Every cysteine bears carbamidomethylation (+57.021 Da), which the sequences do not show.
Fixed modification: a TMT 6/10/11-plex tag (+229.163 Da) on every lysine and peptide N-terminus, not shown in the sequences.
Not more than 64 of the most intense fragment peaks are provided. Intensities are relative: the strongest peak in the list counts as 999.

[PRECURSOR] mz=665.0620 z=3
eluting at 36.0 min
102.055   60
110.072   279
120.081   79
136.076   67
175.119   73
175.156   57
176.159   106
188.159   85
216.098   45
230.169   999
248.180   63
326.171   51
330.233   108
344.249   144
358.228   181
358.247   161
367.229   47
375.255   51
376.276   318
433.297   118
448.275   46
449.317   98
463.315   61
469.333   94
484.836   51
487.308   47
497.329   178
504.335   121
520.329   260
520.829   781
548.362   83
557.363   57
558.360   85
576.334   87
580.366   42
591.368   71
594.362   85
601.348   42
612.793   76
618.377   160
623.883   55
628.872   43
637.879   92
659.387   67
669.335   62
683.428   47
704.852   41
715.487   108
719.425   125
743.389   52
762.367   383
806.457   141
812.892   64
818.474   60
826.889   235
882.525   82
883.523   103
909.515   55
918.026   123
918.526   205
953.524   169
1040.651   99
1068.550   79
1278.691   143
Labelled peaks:
y1	376.276
y2	504.335
y3	618.377
y4	719.425
y5	806.457
y6	953.524
y7	1068.550
y9	1278.691
y10++	818.474
b1	358.228
b2	715.487
b2++	358.247
b4++	463.315
b5	1040.651
b5++	520.829
b6++	594.362
b7++	637.879
y2-NH3	487.308
y3-NH3	601.348
b7-H2O++	628.872
a1	330.233
prec-NH3+++	659.387
internal PLD	326.171
internal KPLD	683.428
imm(F)	120.081
intact tag	230.169
Top hit: QKPLDFSTNQK [secure, 99%]
Chemical formula: C81[13C]12H152N19[15N]3O25
Theoretical neutral mass: 1992.1613 Da
Intensity explained: 53%
Backbone bonds with an ion: 9 of 10
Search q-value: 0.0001
Source protein: WD repeat and HMG-box DNA-binding protein 1 (WDHD1, O75717)
Location: 1110-1120
Organism: Homo sapiens
Neutral mass: 1992.164 Da
Stretches of unproven order: P3-L4

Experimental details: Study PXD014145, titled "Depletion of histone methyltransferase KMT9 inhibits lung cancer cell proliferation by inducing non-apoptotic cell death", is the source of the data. Biological source: Homo sapiens. Sample conditions: strain: A549; material: cells; time: 3 days after transfection; medium: DMEM with 10% fetal calf serum; mixed conditions: siControl and siKMT9alpha knock-down, 4 replicates each. Protease: trypsin. Acquired on Q Exactive with HCD.